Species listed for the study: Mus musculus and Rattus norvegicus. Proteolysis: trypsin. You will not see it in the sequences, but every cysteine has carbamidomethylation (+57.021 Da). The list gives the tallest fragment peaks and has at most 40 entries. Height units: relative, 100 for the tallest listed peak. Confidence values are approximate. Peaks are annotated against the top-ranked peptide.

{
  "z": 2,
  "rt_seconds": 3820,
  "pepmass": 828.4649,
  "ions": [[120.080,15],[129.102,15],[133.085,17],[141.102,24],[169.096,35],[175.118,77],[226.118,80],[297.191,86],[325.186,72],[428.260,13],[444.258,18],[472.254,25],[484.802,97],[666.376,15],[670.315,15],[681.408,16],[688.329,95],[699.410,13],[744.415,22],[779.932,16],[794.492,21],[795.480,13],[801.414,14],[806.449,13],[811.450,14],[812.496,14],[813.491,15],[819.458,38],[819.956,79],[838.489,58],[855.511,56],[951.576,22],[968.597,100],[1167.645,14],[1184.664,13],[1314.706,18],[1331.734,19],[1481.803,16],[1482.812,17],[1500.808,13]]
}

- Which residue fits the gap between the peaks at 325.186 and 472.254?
  The difference is 147.068, which corresponds to phenylalanine (F), residue mass 147.068.

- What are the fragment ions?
  175.12 = y1, 855.51 = y7, 428.26 = y7++, 968.60 = y8, 484.80 = y8++, 1184.66 = y10, 1331.73 = y11, 666.38 = y11++, 744.42 = y13++, 779.93 = y14++, 169.10 = b2, 226.12 = b3, 325.19 = b4, 472.25 = b5, 688.33 = b7, 801.41 = b8, 1481.80 = b14, 838.49 = y7-NH3, 951.58 = y8-NH3, 1167.65 = y10-NH3, 1314.71 = y11-NH3, 670.32 = b7-H2O, 141.10 = a2, 297.19 = a4, 444.26 = a5, 819.46 = precursor-H2O++, 819.96 = precursor-NH3++, 681.41 = internal PISNIR, 120.08 = imm. F, 1482.81 = b14 isotope

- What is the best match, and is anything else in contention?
  PAGVFTDIPISNIRR
Reliability: 99%
Other possibilities: n/a

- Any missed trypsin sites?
  The sequence shows 1: after R14.

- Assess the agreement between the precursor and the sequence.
  Against the calculated m/z of 828.4650, the error is -0.1 ppm.

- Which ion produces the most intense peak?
  The signal at m/z 968.597 corresponds to y8, namely the last 8 residues (IPISNIRR), charge 1+.

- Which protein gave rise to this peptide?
  Dihydrolipoyllysine-residue acetyltransferase component of pyruvate dehydrogenase complex, mitochondrial (Dlat, Q8BMF4, Mus musculus), residues 411 to 425.